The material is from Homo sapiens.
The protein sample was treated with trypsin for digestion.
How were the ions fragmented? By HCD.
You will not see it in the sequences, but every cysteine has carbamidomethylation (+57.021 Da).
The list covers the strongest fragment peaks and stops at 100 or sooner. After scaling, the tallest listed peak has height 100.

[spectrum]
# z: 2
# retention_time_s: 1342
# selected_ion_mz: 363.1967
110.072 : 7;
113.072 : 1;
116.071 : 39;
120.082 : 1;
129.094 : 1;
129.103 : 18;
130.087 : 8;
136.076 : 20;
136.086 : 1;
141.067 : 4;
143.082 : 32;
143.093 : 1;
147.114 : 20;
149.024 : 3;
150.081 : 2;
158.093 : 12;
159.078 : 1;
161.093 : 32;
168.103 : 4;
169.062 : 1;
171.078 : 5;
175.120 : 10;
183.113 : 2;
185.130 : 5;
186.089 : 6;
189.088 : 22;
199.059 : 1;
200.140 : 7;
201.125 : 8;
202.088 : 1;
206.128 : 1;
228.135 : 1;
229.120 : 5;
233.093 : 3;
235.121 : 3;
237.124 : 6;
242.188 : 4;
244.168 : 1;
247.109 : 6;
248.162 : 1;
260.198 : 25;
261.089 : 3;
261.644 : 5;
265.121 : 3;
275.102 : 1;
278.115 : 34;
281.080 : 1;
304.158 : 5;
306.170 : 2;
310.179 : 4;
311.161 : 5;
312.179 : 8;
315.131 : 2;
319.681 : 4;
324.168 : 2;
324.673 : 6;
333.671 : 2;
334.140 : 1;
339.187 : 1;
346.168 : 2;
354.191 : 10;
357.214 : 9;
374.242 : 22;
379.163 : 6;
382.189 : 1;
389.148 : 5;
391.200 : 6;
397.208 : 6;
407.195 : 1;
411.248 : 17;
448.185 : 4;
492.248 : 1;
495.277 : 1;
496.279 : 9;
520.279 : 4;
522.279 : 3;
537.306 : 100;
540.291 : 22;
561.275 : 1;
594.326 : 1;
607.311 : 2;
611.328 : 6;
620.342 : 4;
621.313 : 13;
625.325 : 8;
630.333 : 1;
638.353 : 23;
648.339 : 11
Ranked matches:
- STYNLK, probability 0.99
PTMs: none | Formula: C32H52N8O11 | Calculated mass: 724.3756 Da | Intensity explained: 56% | Taxon: Homo sapiens | Measured neutral mass: 724.379 Da | Order not fixed by the main ion series: none
Annotation: 147.114 y1, 260.198 y2, 374.242 y3, 537.306 y4, 638.353 y5, 319.681 y5²⁺, 189.088 b2, 129.103 y1-H2O, 130.087 y1-NH3, 242.188 y2-H2O, 357.214 y3-NH3, 520.279 y4-NH3, 620.342 y5-H2O, 171.078 b2-H2O, 334.140 b3-H2O, 448.185 b4-H2O, 561.275 b5-H2O, 161.093 a2, 354.191 precursor-H2O²⁺, 200.140 int(NL-CO), 228.135 int(NL), 237.124 int(TY-CO), 247.109 int(TY-H2O), 265.121 int(TY), 278.115 int(YN), 379.163 int(TYN), 391.200 int(YNL), 492.248 int(TYNL), 136.076 Y immonium